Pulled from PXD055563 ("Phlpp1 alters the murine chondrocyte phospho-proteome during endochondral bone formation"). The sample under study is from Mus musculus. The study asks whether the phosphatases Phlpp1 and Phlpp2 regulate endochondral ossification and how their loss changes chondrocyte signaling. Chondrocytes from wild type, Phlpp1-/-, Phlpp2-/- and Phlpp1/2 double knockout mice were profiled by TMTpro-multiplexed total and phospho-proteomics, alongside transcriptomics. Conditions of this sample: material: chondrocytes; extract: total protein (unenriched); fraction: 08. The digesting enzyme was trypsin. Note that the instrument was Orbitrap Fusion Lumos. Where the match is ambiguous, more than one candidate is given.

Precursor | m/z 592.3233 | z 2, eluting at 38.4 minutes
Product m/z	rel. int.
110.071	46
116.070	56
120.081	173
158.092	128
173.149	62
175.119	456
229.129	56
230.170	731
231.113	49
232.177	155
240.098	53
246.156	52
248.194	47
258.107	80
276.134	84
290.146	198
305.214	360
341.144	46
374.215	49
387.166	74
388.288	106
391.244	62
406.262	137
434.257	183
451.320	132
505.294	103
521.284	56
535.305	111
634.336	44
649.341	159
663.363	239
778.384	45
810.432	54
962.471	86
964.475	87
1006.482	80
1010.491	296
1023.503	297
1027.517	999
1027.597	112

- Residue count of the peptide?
  7 residues in total.

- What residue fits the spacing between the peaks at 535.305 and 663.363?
  A gap of 128.058 fits glutamine (Q), residue mass 128.059.

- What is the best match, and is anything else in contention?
  - (tmtpro)-TEQFQAR (very strong, 99%)

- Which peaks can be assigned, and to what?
  F immonium = 120.081, y(1)-NH3 = 158.092, y(1) = 175.119, y(2)-NH3 = 229.129, y(2) = 246.156, intact tag = 305.214, y(3) = 374.215, b(1) = 406.262, y(4) = 521.284, b(2) = 535.305, y(5) = 649.341, b(3) = 663.363, y(6) = 778.384, b(4) = 810.432

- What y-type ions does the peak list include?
  y1, y2, y3, y4, y5 and y6.